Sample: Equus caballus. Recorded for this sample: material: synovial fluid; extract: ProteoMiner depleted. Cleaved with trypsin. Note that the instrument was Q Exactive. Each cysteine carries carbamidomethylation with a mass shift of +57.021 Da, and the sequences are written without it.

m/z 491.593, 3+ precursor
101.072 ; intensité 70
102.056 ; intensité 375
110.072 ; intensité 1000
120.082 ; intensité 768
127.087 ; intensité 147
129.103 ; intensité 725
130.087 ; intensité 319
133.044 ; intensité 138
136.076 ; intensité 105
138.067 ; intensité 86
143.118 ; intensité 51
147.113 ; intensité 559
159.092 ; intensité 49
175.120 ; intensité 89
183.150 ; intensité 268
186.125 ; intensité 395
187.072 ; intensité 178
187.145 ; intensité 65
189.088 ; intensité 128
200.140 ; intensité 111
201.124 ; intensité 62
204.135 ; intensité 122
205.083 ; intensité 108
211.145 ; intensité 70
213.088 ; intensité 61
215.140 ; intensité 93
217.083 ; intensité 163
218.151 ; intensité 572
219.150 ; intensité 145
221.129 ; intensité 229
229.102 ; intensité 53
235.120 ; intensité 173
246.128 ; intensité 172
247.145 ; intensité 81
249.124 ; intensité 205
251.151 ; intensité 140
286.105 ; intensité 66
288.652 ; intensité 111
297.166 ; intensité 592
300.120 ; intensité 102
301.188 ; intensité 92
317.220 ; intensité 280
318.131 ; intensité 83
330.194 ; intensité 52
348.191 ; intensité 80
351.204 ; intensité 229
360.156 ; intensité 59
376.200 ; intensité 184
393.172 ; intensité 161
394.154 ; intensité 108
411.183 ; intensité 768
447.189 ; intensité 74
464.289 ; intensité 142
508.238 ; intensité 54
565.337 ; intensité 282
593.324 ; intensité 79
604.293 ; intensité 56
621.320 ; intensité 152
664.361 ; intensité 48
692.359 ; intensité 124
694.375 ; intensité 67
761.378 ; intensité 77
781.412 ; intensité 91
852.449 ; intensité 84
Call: CLHPLASETFVAK
Conf.: 99%
Modified residues: only the fixed ones; Calculated monoisotopic mass: 1471.7493 Da; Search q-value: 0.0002; Protein: Four and a half LIM domains protein 1 (FHL1, A0A9L0R1E1); Location: 170-182; Protein's organism: Equus caballus
Assignments:
imm E 102.056
imm H 110.072
imm F 120.082
y1-H2O 129.103
y1-NH3 130.087
a1 133.044
y1 147.113
internal PL-CO 183.150
internal SE-CO 189.088
y2-H2O 200.140
y2-NH3 201.124
internal PL 211.145
internal SE 217.083
y2 218.151
internal FV-CO 219.150
internal TF-CO 221.129
internal HP 235.120
a2 246.128
internal FV 247.145
internal TF 249.124
internal LH 251.151
internal SET-H2O 300.120
y3 317.220
internal SET 318.131
internal TFV 348.191
b3-H2O 393.172
b3 411.183
y4 464.289
b4 508.238
y5 565.337
a5 593.324
b5 621.320
a6 664.361
b6 692.359
y6 694.375
b7-H2O 761.378
y7 781.412
y8 852.449